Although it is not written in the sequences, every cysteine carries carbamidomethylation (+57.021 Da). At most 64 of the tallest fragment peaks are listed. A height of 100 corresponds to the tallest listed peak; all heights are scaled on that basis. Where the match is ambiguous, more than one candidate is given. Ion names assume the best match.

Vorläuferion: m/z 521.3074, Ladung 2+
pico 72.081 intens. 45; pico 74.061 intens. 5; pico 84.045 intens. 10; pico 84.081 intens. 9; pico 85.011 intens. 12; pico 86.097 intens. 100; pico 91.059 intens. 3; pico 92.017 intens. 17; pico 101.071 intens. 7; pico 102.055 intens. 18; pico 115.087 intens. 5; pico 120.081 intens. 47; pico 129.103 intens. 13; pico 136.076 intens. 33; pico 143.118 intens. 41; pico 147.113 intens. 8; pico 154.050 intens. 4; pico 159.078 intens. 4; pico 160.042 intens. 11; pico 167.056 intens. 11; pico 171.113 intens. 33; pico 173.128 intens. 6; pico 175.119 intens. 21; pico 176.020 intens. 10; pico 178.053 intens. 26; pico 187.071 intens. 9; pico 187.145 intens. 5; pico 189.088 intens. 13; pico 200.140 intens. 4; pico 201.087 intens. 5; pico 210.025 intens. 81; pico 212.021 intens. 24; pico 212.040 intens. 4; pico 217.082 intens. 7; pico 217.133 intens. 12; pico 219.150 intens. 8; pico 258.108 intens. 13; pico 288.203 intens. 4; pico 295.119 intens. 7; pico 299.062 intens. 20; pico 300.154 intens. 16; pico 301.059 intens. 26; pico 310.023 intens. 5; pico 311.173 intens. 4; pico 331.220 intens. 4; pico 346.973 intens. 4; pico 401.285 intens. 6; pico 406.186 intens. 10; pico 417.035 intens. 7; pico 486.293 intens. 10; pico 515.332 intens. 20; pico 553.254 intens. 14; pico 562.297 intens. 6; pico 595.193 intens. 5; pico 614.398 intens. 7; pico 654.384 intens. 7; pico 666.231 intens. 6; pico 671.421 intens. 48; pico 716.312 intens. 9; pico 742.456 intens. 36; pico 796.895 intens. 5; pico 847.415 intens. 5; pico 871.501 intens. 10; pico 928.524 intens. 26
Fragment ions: 72.08 [immonium V], 84.05 [immonium E-H2O], 86.10 [immonium L/I], 102.06 [immonium E], 143.12 [a2], 159.08 [int. GE-CO], 171.11 [b2], 175.12 [y1], 187.07 [int. GE], 201.09 [int. EA], 258.11 [int. GEA], 288.20 [y2], 300.15 [b3], 401.29 [y3], 515.33 [y4], 614.40 [y5], 671.42 [y6], 742.46 [y7], 871.50 [y8], 928.52 [y9]
Proposed peptides: {"LGEAGVNLLR": "very high, 99%"}
Elemental formula: C45H80N14O14
Monoisotopic mass: 1040.5978 Da
Precursor error: +2.3 ppm
Backbone bonds with an ion: 9 of 9
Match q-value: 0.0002
Taxon: Arabidopsis thaliana
Neutral mass: 1040.600 Da
Order not shown by the fragments: none

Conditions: The sample analysed here came from Arabidopsis thaliana. Sample conditions: strain: Col-0; material: flower buds. The digesting enzyme was trypsin. MS instrument: Q Exactive.